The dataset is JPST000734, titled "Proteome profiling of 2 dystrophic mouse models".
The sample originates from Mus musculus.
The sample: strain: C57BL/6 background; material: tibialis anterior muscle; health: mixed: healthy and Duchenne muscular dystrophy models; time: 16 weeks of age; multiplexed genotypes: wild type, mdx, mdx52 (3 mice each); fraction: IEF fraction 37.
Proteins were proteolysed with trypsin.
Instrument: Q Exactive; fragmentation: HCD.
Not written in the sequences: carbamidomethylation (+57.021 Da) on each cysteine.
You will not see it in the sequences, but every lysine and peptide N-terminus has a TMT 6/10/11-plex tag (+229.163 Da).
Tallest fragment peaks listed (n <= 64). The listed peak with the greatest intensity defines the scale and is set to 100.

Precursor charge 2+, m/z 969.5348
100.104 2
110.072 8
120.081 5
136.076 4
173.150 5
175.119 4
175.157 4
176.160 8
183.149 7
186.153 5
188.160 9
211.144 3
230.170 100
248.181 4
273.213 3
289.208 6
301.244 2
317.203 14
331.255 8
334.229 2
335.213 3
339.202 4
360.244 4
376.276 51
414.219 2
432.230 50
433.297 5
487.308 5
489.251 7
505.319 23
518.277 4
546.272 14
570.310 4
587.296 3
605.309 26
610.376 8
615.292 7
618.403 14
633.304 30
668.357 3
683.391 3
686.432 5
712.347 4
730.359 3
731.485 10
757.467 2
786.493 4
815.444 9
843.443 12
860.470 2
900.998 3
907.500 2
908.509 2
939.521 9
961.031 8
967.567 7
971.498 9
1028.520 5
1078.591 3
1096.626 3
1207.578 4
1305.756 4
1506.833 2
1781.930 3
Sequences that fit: unidentified
Precursor neutral mass: 1937.055 Da